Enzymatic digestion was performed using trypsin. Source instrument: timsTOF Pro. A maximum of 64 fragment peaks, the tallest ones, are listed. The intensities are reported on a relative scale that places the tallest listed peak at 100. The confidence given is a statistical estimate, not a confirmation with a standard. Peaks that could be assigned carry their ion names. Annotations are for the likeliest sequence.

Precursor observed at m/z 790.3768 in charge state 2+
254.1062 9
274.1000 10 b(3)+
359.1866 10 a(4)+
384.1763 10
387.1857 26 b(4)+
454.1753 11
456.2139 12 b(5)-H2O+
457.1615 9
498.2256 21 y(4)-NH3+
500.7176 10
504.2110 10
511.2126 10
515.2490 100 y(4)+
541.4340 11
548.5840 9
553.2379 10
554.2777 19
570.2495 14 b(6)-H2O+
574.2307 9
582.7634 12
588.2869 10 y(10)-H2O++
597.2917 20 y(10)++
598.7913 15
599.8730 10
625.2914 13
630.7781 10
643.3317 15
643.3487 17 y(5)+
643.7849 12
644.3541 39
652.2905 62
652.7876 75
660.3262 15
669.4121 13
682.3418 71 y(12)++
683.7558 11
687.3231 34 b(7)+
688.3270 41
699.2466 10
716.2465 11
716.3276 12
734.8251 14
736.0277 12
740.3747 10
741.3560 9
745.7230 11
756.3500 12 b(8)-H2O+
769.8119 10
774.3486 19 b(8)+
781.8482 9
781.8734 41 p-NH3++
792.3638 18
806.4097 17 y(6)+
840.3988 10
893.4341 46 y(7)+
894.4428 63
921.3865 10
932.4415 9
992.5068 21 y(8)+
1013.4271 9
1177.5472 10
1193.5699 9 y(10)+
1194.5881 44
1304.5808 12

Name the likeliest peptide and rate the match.
TDGISNVSYKPNER
ID confidence: high